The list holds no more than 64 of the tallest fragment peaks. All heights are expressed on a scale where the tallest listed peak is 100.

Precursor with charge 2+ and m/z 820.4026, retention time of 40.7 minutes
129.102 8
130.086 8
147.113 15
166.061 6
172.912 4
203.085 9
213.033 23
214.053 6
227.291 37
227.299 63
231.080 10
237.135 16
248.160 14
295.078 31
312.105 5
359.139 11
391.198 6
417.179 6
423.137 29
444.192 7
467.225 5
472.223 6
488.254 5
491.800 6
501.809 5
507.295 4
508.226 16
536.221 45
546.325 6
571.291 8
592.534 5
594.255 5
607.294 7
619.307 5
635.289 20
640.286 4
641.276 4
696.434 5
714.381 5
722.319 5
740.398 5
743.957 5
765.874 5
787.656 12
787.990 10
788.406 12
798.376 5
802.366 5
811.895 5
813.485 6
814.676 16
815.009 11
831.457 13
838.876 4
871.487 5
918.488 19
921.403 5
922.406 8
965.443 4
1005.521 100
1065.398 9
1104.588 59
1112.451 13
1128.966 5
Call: M(+15.99)M(+15.99)QLVSSGVENALTK
Estimated probability: 99%
Elemental formula: C67H118N18O25S2
Mass error: -3.1 ppm
Matched intensity: 55%
Cleavages seen: 10 of 14
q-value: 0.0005
Protein match: Perilipin-2 (PLIN2, Q99541)
Position in protein: 168-182
Species: Homo sapiens
Precursor neutral mass: 1638.791 Da
Peaks accounted for: y1 = 147.113; y2 = 248.160; y5 = 546.325; y8 = 831.457; y9 = 918.488; y10 = 1005.521; y11 = 1104.588; b2 = 295.078; b3 = 423.137; b4 = 536.221; b5 = 635.289; b6 = 722.319; b9 = 965.443; y1-H2O = 129.102; y1-NH3 = 130.086; b2-CH4SO = 231.080; b3-CH4SO = 359.139; b4-CH4SO = 472.223; b5-CH4SO = 571.291; a4 = 508.226; a5 = 607.294; prec-CH4SO++ = 788.406; prec-NH3++ = 811.895; internal-M(+15.99)QLV = 488.254

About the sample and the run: The biological source of the sample is Homo sapiens. Tissue was pulverised and extracted in RIPA buffer. EVs were isolated by collagenase digestion, size exclusion chromatography and density gradient ultracentrifugation. Digestion used the PreOmics iST kit (Lys-C/trypsin). Label-free LC-MS/MS was run on an Orbitrap Exploris 480. Digestion of the proteins employed trypsin. The instrument was Orbitrap Exploris 480, and the fragmentation method was HCD.